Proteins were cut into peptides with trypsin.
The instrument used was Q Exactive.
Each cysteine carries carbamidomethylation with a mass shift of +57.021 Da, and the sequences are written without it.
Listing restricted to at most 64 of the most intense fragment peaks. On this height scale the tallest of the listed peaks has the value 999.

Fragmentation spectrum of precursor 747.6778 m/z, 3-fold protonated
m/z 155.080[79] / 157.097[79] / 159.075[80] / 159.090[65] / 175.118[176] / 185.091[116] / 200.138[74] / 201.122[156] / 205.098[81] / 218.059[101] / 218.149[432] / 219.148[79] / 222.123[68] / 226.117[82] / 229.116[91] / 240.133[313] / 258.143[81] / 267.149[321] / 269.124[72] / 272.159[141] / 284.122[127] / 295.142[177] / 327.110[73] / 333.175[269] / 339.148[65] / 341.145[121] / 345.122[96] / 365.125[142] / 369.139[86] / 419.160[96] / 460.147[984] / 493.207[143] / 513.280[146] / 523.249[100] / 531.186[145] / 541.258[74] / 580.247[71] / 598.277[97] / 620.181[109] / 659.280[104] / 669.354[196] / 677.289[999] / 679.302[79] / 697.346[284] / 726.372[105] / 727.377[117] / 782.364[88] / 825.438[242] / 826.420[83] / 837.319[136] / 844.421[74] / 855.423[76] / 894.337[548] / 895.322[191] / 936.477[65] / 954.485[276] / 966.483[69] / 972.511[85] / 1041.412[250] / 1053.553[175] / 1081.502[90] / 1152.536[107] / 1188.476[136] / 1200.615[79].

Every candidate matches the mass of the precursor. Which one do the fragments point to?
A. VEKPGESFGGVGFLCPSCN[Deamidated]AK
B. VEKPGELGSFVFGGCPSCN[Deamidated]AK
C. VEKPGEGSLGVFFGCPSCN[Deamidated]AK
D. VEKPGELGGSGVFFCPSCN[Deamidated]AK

Candidate C, VEKPGEGSLGVFFGCPSCN[Deamidated]AK.

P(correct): 99%
Assignments: 218.149 (y2), 333.175 (y3), 493.207 (y4), 677.289 (y6), 339.148 (y6++), 837.319 (y7), 419.160 (y7++), 894.337 (y8), 1041.412 (y9), 1188.476 (y10), 229.116 (b2), 697.346 (b7), 954.485 (b10), 1053.553 (b11), 1200.615 (b12), 200.138 (y2-H2O), 659.280 (y6-H2O), 936.477 (b10-H2O), 201.122 (a2), 669.354 (a7), 155.080 (int PG), 157.097 (int GV), 185.091 (int PS), 205.098 (int FG), 218.059 (int GC), 240.133 (int EK-H2O), 258.143 (int EK), 267.149 (int FF-CO), 284.122 (int PGE), 295.142 (int FF), 327.110 (int CPS-H2O), 341.145 (int PGEG), 345.122 (int CPS), 365.125 (int FGC), 460.147 (int PSCN[Deamidated]), 531.186 (int PSCN[Deamidated]A), 541.258 (int PGEGSL)